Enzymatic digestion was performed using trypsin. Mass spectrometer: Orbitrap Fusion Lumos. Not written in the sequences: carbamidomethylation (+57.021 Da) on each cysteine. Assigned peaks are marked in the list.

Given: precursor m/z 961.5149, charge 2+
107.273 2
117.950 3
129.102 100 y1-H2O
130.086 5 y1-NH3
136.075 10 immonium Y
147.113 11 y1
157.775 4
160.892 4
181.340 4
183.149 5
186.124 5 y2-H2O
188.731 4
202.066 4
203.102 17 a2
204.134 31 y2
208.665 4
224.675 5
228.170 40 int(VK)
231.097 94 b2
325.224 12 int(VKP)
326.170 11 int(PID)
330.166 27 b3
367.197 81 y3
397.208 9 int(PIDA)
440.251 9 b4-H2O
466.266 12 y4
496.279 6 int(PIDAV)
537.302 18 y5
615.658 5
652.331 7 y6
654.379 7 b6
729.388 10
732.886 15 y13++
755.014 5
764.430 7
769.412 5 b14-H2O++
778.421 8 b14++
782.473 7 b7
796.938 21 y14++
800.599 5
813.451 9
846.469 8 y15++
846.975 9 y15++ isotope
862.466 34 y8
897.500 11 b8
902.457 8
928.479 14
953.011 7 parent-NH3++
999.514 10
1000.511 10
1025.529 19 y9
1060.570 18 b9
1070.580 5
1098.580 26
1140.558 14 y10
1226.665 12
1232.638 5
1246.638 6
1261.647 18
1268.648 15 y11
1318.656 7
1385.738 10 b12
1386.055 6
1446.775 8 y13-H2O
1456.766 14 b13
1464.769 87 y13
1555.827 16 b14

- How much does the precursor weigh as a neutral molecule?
  1921.015 Da [(m/z − 1.00728) × 2].

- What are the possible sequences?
  TEVKPVKDYPIDAVYGK
Posterior probability: 99%

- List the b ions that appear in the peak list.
  b2, b3, b6, b7, b8, b9, b12, b13 and b14.